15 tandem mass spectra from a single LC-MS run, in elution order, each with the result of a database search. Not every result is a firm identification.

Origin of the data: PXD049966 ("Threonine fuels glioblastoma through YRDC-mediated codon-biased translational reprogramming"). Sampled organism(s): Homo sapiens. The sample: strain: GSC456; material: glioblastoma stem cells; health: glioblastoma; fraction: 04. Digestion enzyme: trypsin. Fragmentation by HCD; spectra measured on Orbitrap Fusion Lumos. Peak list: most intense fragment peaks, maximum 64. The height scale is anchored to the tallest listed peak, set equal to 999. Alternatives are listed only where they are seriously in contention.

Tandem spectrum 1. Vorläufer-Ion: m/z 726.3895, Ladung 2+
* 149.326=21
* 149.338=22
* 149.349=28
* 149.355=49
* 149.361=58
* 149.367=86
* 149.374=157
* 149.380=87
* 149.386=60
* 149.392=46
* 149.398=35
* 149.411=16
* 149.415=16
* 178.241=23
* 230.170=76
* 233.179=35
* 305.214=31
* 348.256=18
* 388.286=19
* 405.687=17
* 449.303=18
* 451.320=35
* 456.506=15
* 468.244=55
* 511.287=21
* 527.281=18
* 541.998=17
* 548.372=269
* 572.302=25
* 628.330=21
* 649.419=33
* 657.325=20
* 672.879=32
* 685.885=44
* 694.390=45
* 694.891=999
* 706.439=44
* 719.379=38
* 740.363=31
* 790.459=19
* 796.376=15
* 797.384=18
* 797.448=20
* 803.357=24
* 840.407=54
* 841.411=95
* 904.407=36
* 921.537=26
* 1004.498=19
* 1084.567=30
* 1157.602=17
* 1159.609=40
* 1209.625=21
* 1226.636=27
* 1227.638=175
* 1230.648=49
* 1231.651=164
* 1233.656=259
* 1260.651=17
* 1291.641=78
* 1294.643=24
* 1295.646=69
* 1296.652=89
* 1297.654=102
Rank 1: (+304.21)-M(+31.99)STM(+15.99)TPK(+304.21)
Confidence in the match: possible, 40%
Competing matches: none close
Assignments: y2 at 548.372, b1 at 468.244, b5-CH4SO at 840.407, prec-CH4SO++ at 694.390, b5 at 904.407, y1 at 451.320, y3 at 649.419, whole tag at 305.214, b4 at 803.357, a3 at 628.330, a2 at 527.281

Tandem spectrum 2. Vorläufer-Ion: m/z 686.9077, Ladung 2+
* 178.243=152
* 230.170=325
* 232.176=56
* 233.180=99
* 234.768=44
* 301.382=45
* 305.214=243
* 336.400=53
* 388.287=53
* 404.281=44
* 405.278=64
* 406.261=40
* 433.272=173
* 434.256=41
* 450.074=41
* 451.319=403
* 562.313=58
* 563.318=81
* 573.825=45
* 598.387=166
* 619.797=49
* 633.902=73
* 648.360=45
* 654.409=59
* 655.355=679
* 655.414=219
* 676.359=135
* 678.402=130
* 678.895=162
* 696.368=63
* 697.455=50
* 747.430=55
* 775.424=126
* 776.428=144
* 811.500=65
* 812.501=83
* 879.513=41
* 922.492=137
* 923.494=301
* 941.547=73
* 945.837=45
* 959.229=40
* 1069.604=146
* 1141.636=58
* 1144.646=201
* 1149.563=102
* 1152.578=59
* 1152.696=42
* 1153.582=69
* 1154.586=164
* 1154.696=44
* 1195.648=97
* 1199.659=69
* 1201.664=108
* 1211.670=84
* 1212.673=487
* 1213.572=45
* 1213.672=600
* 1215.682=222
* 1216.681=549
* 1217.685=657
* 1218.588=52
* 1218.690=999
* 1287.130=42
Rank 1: (+304.21)-GP(+15.99)SNVFK(+304.21)
Confidence in the match: possible, 40%
Competing matches: none close
Assignments: y1 at 451.319, whole tag at 305.214, y2 at 598.387, b6 at 922.492, b4 at 676.359, b5 at 775.424, y4 at 811.500, b3 at 562.313, a5 at 747.430, y3 at 697.455, a4 at 648.360

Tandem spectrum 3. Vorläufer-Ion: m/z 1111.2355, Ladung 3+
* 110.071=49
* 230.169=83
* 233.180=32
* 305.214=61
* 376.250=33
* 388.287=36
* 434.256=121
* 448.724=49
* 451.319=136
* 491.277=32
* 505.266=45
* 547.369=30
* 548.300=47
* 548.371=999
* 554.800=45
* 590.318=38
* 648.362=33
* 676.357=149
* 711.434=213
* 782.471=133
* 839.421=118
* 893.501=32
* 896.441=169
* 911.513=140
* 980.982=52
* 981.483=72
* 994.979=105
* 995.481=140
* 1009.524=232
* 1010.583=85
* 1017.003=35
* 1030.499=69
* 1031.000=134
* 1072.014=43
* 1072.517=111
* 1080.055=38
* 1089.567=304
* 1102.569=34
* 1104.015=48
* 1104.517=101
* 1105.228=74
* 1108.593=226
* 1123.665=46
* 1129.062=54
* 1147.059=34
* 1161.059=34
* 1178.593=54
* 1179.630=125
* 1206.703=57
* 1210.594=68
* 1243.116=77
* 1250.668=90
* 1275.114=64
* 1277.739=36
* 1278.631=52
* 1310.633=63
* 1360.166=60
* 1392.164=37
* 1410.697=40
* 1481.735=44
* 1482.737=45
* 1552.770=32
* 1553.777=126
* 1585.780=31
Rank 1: (+304.21)-EGGQYGLVAAC(+57.02)AAGGQGHAM(+15.99)IVEAYPK(+304.21) isolated at M+2
Confidence in the match: confident, 99%
Competing matches: none close
Matched intensity: 70% | Organism: Homo sapiens | Order not shown by the fragments: G14-H18
Assignments: y2 at 548.371, b7 at 1009.524, b8 at 1108.593, y3 at 711.434, b6 at 896.441, b4 at 676.357, b18++ isotope at 995.481, y5 at 911.513, y1 at 451.319, b19++ isotope at 1031.000, y4 at 782.471, b13 isotope at 1553.777, b9 at 1179.630, b1 at 434.256, b5 at 839.421, b18++ at 994.979, b20++ isotope at 1104.517, b10 at 1250.668, y6 at 1010.583, b19++ at 1030.499, whole tag at 305.214, y8-CH4SO at 1206.703, Imm-H at 110.071, b20++ at 1104.015, b3 at 548.300, y7 at 1123.665, b12 isotope at 1482.737, b12 at 1481.735, b11 at 1410.697, y9-CH4SO at 1277.739, a4 at 648.362, b13 at 1552.770, b2 at 491.277, y5-H2O at 893.501

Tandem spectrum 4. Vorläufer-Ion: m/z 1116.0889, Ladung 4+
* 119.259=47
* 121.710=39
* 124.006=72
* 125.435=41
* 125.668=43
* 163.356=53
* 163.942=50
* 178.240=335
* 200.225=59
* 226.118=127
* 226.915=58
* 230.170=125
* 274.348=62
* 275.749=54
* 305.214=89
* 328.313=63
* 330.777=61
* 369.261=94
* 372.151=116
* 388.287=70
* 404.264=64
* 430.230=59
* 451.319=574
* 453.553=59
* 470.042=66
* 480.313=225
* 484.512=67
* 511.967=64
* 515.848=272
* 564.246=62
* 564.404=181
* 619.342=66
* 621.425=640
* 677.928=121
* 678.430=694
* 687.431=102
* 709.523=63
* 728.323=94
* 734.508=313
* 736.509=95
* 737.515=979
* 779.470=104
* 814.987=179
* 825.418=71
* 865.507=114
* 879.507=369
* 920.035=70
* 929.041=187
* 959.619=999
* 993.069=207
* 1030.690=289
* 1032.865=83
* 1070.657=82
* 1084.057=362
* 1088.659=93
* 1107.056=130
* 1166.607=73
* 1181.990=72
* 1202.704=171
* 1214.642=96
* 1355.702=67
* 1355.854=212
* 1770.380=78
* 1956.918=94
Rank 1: (+304.21)-K(+304.21)PPVPLDW(+15.99)AEVQSQGEETNASDQQNEPQLGLK(+304.21)
Confidence in the match: possible, 40%
Competing matches: none close
Assignments: y6 at 959.619, b1 at 737.515, b7++ at 678.430, y3 at 621.425, y1 at 451.319, b10++ at 879.507, y4 at 734.508, b4 at 1030.690, b4++ at 515.848, y6++ at 480.313, b7 at 1355.854, b12++ at 993.069, b11++ at 929.041, y2 at 564.404, b9++ at 814.987, y8 at 1202.704, internal-PQ at 226.118, internal-DQQ at 372.151, b8++ at 779.470, internal-PLDW(+15.99)AE at 728.323, b1++ at 369.261, y7 at 1088.659, whole tag at 305.214, y7-H2O at 1070.657, b11-H2O++ at 920.035, internal-PPVPLD at 619.342, a1 at 709.523

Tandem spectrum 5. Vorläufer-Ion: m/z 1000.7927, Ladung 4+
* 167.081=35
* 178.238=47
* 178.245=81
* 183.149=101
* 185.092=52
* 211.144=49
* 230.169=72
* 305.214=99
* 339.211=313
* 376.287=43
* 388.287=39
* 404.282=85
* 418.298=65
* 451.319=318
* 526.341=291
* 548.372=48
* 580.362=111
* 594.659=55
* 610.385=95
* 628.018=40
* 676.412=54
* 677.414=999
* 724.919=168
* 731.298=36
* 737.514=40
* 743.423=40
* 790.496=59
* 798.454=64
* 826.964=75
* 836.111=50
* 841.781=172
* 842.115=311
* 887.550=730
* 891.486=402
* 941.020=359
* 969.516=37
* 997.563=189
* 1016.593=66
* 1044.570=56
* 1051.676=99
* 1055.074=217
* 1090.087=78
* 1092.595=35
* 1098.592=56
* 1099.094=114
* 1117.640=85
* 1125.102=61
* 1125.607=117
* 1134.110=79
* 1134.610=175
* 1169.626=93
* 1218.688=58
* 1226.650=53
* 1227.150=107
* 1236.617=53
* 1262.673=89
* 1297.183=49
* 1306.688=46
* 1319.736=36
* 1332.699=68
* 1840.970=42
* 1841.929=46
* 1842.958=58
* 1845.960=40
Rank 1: (+304.21)-VGGTK(+304.21)PAGGDFGEVLN(+0.98)SAANASATTTEPLPEK(+304.21)
Confidence in the match: confident, 98%
Competing matches: none close
Matched intensity: 77% | Organism: Homo sapiens | Order not shown by the fragments: G2-K5, P6-A7, G8-D10, A21-A23
Assignments: y3 at 677.414, y5 at 887.550, b13++ at 891.486, b14++ at 941.020, y1 at 451.319, y3++ at 339.211, b5++ at 526.341, b16++ at 1055.074, b15++ at 997.563, b18++ isotope at 1134.610, b10++ at 724.919, b18-H2O++ isotope at 1125.607, b17++ isotope at 1099.094, y2 at 580.362, b20++ isotope at 1227.150, internal-PL-CO at 183.149, whole tag at 305.214, b5 at 1051.676, b7++ at 610.385, b19++ at 1169.626, b1 at 404.282, y7 at 1117.640, b18++ at 1134.110, b17-NH3++ at 1090.087, b12++ at 826.964, b23-NH3++ at 1332.699, y6 at 1016.593, b11++ at 798.454, b18-H2O++ at 1125.102, y4 at 790.496, y8 at 1218.688, b17++ at 1098.592, b20++ at 1226.650, internal-PL at 211.144, a1 at 376.287, y9 at 1319.736

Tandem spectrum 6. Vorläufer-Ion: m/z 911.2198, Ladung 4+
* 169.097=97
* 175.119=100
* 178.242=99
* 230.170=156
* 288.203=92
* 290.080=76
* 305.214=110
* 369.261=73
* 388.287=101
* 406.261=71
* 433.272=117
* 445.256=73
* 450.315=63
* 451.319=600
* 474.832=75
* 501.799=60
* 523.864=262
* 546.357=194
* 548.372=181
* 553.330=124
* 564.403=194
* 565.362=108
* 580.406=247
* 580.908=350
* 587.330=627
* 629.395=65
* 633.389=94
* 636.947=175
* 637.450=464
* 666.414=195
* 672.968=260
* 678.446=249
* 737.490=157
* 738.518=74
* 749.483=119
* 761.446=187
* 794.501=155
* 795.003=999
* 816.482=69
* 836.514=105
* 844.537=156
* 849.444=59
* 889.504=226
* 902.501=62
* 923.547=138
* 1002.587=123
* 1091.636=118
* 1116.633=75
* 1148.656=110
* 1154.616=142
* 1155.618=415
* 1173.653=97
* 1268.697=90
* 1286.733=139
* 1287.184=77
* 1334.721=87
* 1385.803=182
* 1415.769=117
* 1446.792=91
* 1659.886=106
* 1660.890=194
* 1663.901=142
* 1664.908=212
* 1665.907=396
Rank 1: (+304.21)-QLSQQLNGLVC(+57.02)ESATC(+57.02)VNGEGPASSANLK(+304.21) isolated at M+1
Confidence in the match: confident, 98%
Competing matches: none close
Matched intensity: 29% | Organism: Homo sapiens | Order not shown by the fragments: C11-N18, G19-E20, P22-A23
Assignments: y1 at 451.319, y3 at 678.446, b5 at 889.504, y2 at 564.403, b2 at 546.357, b4 at 761.446, b10 at 1385.803, b9 at 1286.733, y6 at 923.547, b6 at 1002.587, y4 at 749.483, y8 at 1091.636, b1 at 433.272, y9 at 1148.656, whole tag at 305.214, y5 at 836.514, b8 at 1173.653, b3 at 633.389, y11 at 1334.721, b7 at 1116.633

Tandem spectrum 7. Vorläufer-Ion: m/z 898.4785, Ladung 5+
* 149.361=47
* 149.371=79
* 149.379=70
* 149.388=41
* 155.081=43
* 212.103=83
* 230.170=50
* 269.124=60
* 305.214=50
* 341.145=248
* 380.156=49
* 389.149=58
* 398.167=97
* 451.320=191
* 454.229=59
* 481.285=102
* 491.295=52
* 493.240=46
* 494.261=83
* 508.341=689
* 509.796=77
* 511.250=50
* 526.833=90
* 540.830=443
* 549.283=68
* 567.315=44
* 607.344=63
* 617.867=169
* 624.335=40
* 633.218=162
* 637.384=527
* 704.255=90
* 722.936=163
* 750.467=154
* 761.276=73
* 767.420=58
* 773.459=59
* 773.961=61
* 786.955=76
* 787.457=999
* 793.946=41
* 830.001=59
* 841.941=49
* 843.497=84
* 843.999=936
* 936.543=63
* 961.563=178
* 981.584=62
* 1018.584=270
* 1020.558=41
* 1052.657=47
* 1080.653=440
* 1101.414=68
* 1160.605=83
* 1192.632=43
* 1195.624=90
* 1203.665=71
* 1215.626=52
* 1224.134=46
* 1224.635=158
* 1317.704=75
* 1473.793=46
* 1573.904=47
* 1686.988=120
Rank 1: (+304.21)-EDK(+304.21)VPGPLEIPSGM(+15.99)EDAGPGADIIGVNGQGPNLEGK(+304.21) isolated at M+2
Confidence in the match: probable, 95%
Competing matches: none close
Matched intensity: 83% | Organism: Homo sapiens | Order not shown by the fragments: E1-D2, P5-G6, P7-L8, P11-A17, P19-I23, G25-V26, G28-Q29, P31-N32
Assignments: b9++ at 787.457, b10++ at 843.999, y2 at 508.341, y3 at 637.384, b4++ at 540.830, b4 at 1080.653, y7 at 1018.584, internal-DAGP at 341.145, y1 at 451.320, y6 at 961.563, b6++ at 617.867, b8++ at 722.936, internal-PSGM(+15.99)ED at 633.218, b18++ isotope at 1224.635, y4 at 750.467, b10 at 1686.988, y6++ at 481.285, b17++ at 1195.624, internal-PN at 212.103, internal-PGPLE at 494.261, y7++ at 509.796, y10 at 1317.704, y9 at 1203.665, b2 at 549.283, internal-PGPLEI at 607.344, b3 at 981.584, internal-GPN at 269.124, internal-PNLE at 454.229, internal-PSGM(+15.99) at 389.149, b3++ at 491.295, b18-NH3++ at 1215.626, internal-PNLEG at 511.250, whole tag at 305.214, a4 at 1052.657, b9 at 1573.904, y12 at 1473.793, b18++ at 1224.134, internal-PGADII at 567.315, internal-PG at 155.081, y13++ at 793.946, y18++ at 1020.558

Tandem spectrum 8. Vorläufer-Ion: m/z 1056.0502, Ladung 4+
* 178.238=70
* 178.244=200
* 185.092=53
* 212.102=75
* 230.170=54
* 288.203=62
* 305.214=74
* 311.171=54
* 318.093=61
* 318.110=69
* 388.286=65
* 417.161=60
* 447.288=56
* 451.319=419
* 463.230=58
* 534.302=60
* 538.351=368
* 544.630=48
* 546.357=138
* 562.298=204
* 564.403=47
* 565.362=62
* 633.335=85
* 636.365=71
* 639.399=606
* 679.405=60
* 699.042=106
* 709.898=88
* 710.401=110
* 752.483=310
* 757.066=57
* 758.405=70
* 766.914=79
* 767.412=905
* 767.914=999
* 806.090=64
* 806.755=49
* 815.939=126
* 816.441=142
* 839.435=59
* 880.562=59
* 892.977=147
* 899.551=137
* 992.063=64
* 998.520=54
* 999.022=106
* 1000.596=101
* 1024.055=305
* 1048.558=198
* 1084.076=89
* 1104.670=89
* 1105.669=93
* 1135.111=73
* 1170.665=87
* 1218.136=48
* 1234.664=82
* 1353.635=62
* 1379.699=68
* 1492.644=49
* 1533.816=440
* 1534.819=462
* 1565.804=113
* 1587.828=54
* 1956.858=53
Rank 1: (+304.21)-K(+304.21)FGNSEFDPPGPNVATTTVSDDVSM(+15.99)TFITSK(+304.21) isolated at M+3
Confidence in the match: possible, 60%
Competing matches: (+304.21)-K(+304.21)FGNSEFDPPGPN(+0.98)VATTTVSDDVSM(+15.99)TFITSK(+304.21) isolated at M+2 - unlikely, 30%
Organism: Homo sapiens
Assignments (best match): b8++ isotope at 767.914, b8++ at 767.412, y3 at 639.399, b8 isotope at 1534.819, b8 at 1533.816, y1 at 451.319, y2 at 538.351, y4 at 752.483, internal-PPGPNV at 562.298, b11++ at 892.977, b9++ isotope at 816.441, y5 at 899.551, b9++ at 815.939, b7++ isotope at 710.401, b13++ isotope at 999.022, y6 at 1000.596, b7++ at 709.898, y8-CH4SO at 1170.665, y8 at 1234.664, internal-PN at 212.102, whole tag at 305.214, b6++ at 636.365, b8-H2O++ at 758.405, internal-SDD at 318.093, internal-VSDD at 417.161, internal-PPGPN at 463.230, b13++ at 998.520, internal-PNV at 311.171

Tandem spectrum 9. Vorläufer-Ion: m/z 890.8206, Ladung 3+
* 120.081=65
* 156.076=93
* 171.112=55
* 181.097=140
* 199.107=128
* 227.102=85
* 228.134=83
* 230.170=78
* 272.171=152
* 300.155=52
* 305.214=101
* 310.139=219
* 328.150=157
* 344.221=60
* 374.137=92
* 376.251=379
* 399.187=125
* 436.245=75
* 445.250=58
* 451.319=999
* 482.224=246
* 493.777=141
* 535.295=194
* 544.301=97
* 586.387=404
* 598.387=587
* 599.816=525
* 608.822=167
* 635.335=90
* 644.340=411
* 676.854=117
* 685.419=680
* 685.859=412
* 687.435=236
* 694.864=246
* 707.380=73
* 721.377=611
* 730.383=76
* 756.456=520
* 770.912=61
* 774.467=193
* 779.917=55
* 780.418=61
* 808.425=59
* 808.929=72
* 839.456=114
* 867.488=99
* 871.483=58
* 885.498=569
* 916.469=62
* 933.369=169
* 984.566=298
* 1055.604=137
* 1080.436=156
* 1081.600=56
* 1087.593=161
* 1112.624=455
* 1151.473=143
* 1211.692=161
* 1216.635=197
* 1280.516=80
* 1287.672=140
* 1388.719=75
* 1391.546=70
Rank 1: (+304.21)-APITSDPTEATAVGAVEASFK(+304.21)
Confidence in the match: confident, 99%
Competing matches: none close
Matched intensity: 59% | Organism: Homo sapiens | Order not shown by the fragments: P2-I3, D6-T8
Assignments: y1 at 451.319, y3 at 685.419, y2 at 598.387, y5 at 885.498, y4 at 756.456, y8 at 1112.624, b3 at 586.387, b1 at 376.251, y6 at 984.566, b4 at 687.435, internal-PTE-H2O at 310.139, b9 at 1216.635, b5 at 774.467, b8 at 1087.593, y9 at 1211.692, internal-PTE at 328.150, internal-PT-H2O at 181.097, b10 at 1287.672, y7 at 1055.604, internal-PT at 199.107, internal-PTEA at 399.187, whole tag at 305.214, y5-H2O at 867.488, internal-AVG at 228.134, b11 at 1388.719, Imm-F at 120.081, b6-H2O at 871.483, internal-AV at 171.112, internal-AVE at 300.155

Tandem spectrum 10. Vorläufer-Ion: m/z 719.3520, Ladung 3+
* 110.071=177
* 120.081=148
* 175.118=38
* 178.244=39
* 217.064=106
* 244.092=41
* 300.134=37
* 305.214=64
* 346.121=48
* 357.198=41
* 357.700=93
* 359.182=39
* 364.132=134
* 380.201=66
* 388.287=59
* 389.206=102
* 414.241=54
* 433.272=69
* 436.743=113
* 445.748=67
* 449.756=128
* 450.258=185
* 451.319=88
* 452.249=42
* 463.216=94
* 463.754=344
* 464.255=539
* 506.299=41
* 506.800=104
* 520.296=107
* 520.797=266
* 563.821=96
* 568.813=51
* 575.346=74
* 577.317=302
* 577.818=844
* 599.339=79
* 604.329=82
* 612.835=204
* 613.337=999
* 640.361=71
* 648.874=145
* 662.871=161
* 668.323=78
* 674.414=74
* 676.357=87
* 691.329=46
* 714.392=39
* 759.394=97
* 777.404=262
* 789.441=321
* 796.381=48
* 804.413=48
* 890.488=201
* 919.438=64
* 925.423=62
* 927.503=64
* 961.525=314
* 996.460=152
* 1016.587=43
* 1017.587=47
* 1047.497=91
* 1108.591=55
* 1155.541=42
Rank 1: (+304.21)-M(+15.99)TDQEAIQDLWQW(+15.99)R
Confidence in the match: unlikely, 30%
Competing matches: (+304.21)-M(+15.99)TDQEAIQDLW(+15.99)QWR - unlikely, 10%
Assignments (best match): b6 at 996.460, y7 at 1047.497, b3 at 668.323, y6 at 919.438, whole tag at 305.214, b5 at 925.423, y5 at 804.413, b4 at 796.381, y4 at 691.329, b1 at 452.249, y2-H2O at 359.182, y1 at 175.118

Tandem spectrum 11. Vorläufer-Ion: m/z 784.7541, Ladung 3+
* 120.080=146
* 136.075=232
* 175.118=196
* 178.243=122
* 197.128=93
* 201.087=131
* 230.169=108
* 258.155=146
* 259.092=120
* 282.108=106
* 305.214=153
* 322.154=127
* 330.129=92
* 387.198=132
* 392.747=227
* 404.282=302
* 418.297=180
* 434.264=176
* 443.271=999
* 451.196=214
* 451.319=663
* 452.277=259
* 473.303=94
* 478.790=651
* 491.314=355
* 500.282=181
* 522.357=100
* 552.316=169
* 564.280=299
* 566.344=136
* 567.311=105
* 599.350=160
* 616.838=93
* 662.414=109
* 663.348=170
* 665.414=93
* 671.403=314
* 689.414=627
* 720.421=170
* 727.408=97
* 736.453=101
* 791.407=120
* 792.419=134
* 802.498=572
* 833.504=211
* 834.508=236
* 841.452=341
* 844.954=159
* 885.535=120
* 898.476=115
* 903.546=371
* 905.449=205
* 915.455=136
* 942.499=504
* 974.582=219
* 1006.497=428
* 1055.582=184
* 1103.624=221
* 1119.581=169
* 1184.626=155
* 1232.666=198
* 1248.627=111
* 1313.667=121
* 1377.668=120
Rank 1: (+304.21)-VSPTLTAEELTNQVLEM(+15.99)R isolated at M+1
Confidence in the match: confident, 99%
Competing matches: none close
Matched intensity: 57% | Organism: Homo sapiens | Order not shown by the fragments: P3-T4
Assignments: b4 at 689.414, b5 at 802.498, y8-CH4SO at 942.499, y8 at 1006.497, b6 at 903.546, b2 at 491.314, y7-CH4SO at 841.452, b4-H2O at 671.403, b1 at 404.282, y4 at 564.280, b8 at 1103.624, b7 at 974.582, y3 at 451.196, y7 at 905.449, b9 at 1232.666, y1 at 175.118, y9-CH4SO at 1055.582, y4-CH4SO at 500.282, y5 at 663.348, y9 at 1119.581, y5-CH4SO at 599.350, y10-CH4SO at 1184.626, whole tag at 305.214, y2-CH4SO at 258.155, y6-H2O++ at 387.198, internal-AE at 201.087, y2 at 322.154, y11-CH4SO at 1313.667, y6 at 791.407, b6-H2O at 885.535, internal-EE at 259.092, y11 at 1377.668, y10 at 1248.627, y6-CH4SO at 727.408, b2-H2O at 473.303, internal-AEE at 330.129

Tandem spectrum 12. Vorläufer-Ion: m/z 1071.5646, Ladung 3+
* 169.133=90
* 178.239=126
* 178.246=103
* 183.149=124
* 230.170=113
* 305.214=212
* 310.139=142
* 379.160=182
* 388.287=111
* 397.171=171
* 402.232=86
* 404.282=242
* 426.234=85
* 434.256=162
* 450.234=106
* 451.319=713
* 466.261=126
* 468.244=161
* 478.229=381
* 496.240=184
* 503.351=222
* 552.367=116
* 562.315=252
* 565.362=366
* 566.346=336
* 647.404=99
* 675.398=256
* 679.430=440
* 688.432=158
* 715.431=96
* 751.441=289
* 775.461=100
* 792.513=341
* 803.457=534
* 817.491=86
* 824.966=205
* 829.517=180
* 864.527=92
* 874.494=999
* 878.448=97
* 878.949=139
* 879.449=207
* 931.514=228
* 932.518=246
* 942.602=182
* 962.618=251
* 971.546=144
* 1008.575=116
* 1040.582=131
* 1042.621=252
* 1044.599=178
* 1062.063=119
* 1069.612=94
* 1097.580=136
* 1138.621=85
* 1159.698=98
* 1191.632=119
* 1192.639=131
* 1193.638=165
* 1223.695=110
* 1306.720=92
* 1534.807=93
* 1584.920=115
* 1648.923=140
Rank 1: (+304.21)-VVGQQDLM(+15.99)INNPLSQDEGSLWNK(+304.21) isolated at M+3
Confidence in the match: likely, 80%
Competing matches: (+304.21)-VVGQDQLM(+15.99)INNPLSQDEGSLWNK(+304.21) isolated at M+3 - unlikely, 10%
Assignments (best match): y1 at 451.319, y2 at 565.362, y3 at 751.441, b6 isotope at 932.518, b1 at 404.282, b6 at 931.514, b2 at 503.351, whole tag at 305.214, b7 at 1044.599, b8 2nd isotope at 1193.638, b4 at 688.432, b8 isotope at 1192.639, b8 at 1191.632, y6 at 1008.575, y4 at 864.527, internal-PLSQ at 426.234

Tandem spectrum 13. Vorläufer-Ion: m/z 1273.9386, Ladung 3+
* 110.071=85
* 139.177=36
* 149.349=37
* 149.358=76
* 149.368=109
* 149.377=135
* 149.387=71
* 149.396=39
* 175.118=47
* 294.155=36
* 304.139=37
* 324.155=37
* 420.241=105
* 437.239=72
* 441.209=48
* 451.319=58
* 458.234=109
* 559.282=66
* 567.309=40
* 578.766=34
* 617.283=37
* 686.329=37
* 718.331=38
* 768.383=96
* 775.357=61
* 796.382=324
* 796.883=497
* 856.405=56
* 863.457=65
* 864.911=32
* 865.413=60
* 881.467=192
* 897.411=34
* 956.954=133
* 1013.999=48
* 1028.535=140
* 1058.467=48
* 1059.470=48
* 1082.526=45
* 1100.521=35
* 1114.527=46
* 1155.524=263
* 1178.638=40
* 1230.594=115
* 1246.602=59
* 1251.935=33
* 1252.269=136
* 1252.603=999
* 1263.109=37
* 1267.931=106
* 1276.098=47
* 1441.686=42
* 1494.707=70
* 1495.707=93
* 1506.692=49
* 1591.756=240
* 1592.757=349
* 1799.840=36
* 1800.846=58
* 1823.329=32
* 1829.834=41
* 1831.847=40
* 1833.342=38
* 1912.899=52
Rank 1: (+304.21)-DFNSIFSDM(+15.99)GAWTLPSHPPELPGPESETPGER isolated at M+2
Confidence in the match: likely, 75%
Competing matches: (+304.21)-DFNSIFSDMGAW(+15.99)TLPSHPPELPGPESETPGER isolated at M+2 - unlikely, 25%
Organism: Homo sapiens
Assignments (best match): prec-CH4SO+++ 2nd isotope at 1252.603, y15++ isotope at 796.883, y15 isotope at 1592.757, y15++ at 796.382, y11 at 1155.524, y15 at 1591.756, b5 at 881.467, b6 at 1028.535, prec-CH4SO+++ isotope at 1252.269, y18++ at 956.954, b8 at 1230.594, y4 at 458.234, b1 at 420.241, b4 at 768.383, y14 isotope at 1495.707, Imm-H at 110.071, internal-PPEL at 437.239, y14 at 1494.707, y5 at 559.282, b5-H2O at 863.457, y7 at 775.357, y16++ isotope at 865.413, y16-NH3++ at 856.405, y18 at 1912.899, y10 isotope at 1059.470, y10 at 1058.467, y4-NH3 at 441.209, y1 at 175.118, b11-CH4SO at 1441.686, b2 at 567.309, internal-PPE at 324.155, prec-CH4SO+++ at 1251.935, y16++ at 864.911

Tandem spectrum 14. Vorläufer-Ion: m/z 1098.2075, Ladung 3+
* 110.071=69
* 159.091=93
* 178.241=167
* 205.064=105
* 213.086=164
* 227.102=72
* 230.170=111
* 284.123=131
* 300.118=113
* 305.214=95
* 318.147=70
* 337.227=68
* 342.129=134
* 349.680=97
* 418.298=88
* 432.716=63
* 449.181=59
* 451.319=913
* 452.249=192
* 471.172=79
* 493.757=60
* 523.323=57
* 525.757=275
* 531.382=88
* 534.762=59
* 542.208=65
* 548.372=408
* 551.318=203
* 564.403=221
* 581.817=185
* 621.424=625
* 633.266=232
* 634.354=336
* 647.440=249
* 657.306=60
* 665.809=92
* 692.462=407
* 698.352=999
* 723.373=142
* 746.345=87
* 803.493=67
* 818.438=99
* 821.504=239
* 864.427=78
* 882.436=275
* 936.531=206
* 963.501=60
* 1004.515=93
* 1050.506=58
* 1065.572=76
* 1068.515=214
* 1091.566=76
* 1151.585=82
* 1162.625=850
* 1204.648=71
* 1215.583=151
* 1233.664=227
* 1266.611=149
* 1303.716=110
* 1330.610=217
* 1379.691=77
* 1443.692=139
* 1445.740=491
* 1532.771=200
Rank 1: (+304.21)-M(+31.99)VMPSWFDLM(+15.99)GLSPDAPEDEAGIK(+304.21)
Confidence in the match: possible, 50%
Competing matches: (+304.21)-MVM(+31.99)PSWFDLM(+15.99)GLSPDAPEDEAGIK(+304.21) - possible, 40%
Organism: Homo sapiens
Assignments (best match): b3 at 698.352, y1 at 451.319, y8 at 1162.625, y3 at 621.424, y11 at 1445.740, y4 at 692.462, b5 at 882.436, y5 at 821.504, internal-PSWFD at 633.266, y9 at 1233.664, y2 at 564.403, b8 at 1330.610, b6 at 1068.515, y6 at 936.531, y12 at 1532.771, y8++ at 581.817, internal-PD at 213.086, b7 at 1215.583, y11++ at 723.373, b9 at 1443.692, internal-PED at 342.129, internal-PDA at 284.123, internal-SPD at 300.118, internal-M(+15.99)G at 205.064, whole tag at 305.214, Imm-W at 159.091, internal-PSWFDL at 746.345, internal-PEDE at 471.172, b5-H2O at 864.427, y7 at 1065.572, internal-PE at 227.102, internal-LM(+15.99)G at 318.147, y5-H2O at 803.493, internal-PEDEA at 542.208, internal-WFD at 449.181, b6-H2O at 1050.506

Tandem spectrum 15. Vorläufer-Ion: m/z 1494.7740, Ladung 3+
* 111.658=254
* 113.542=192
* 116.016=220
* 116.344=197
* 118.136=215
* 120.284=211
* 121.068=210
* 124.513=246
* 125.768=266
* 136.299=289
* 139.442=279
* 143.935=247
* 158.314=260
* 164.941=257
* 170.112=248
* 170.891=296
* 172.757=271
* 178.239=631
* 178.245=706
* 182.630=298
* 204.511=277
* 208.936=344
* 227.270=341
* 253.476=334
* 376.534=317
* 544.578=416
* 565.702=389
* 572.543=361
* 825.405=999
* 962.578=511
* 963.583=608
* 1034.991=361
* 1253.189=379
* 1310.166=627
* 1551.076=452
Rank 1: (+304.21)-GYQGDPSSALLELLDPEQNANFLDHYLDVPVDLSK(+304.21) isolated at M+1
Confidence in the match: possible, 40%
Competing matches: (+304.21)-GYQGDPSSALLELLDPEQN(+0.98)ANFLDHYLDVPVDLSK(+304.21) - unlikely, 10%; (+304.21)-GYQGDPSSALLELLDPEQNAN(+0.98)FLDHYLDVPVDLSK(+304.21) - unlikely, 10%
Assignments (best match): b5 at 825.405, y6 isotope at 963.583, y6 at 962.578